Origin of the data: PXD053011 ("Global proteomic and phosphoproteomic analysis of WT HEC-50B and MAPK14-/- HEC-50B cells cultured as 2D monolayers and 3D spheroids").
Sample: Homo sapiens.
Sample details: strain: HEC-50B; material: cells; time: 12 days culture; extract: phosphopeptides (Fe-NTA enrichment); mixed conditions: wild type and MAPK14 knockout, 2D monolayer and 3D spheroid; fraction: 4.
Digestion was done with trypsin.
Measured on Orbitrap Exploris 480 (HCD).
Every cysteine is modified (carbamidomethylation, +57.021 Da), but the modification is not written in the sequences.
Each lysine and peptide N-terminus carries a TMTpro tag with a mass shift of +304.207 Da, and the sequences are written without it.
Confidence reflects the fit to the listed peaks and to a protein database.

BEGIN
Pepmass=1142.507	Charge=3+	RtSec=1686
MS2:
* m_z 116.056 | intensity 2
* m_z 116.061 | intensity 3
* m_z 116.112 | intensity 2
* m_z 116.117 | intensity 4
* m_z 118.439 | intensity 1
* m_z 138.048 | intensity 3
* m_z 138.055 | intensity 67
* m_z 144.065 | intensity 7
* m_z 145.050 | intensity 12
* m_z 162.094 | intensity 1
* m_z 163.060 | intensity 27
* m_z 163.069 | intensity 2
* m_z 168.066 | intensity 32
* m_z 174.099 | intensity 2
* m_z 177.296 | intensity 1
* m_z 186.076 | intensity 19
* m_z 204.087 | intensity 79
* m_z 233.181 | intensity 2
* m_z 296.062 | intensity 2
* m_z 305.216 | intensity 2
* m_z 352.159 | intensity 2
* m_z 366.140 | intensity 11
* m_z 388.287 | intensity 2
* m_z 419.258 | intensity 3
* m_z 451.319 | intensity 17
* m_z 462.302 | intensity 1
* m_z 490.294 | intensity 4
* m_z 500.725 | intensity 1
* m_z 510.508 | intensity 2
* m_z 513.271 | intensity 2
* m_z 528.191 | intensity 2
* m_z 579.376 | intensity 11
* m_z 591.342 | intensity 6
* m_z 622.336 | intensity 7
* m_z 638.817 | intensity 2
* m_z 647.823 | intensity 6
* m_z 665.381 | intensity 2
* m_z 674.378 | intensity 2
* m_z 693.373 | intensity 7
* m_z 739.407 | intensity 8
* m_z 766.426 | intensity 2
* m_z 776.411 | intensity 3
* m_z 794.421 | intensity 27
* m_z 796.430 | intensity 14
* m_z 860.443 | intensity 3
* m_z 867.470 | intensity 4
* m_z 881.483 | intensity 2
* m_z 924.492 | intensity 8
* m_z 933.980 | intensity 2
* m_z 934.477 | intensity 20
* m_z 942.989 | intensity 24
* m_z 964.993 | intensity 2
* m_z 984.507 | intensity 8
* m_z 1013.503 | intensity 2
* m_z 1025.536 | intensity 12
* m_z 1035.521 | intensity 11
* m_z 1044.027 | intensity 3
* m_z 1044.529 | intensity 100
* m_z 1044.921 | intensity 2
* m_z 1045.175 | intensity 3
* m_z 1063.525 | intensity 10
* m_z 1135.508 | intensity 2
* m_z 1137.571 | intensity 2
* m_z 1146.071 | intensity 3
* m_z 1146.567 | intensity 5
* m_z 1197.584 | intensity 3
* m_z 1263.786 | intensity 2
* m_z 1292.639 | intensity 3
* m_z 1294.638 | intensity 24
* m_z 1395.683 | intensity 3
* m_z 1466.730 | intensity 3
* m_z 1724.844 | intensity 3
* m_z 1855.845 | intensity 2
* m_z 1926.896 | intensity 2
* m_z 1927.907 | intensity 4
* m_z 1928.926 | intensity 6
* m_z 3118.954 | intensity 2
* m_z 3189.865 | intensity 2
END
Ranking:
1) N(+1540.53)ATPGDTGAGCQK - 90%
Calculated monoisotopic mass: 3424.4942 Da; Bond coverage: 11 of 12; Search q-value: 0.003; Source protein: Mucin-5AC (MUC5AC, P98088); Taxon: Homo sapiens; Order not shown by the fragments: G5-D6
Fragment assignments: y1+ at 451.319, y2+ at 579.376, y3+ at 739.407, y4+ at 796.430, y5+ at 867.470, y6+ at 924.492, y7+ at 1025.536, y7++ at 513.271, y9+ at 1197.584, y10+ at 1294.638, y10++ at 647.823, y11+ at 1395.683, y12+ at 1466.730, b1+ at 419.258, b2+ at 490.294, b3+ at 591.342, b6+ at 860.443, b10+ at 1146.567, y10-H2O++ at 638.817, a2+ at 462.302, HexNAc fragment oxonium at 138.055, HexNAc fragment oxonium at 144.065, HexNAc-2H2O oxonium at 168.066, HexNAc-H2O oxonium at 186.076, HexNAc oxonium at 204.087, HexHexNAc oxonium at 366.140, Hex2HexNAc oxonium at 528.191, Y0++ at 942.989, Y1++ at 1044.529, Y2++ at 1146.071, whole tag at 305.216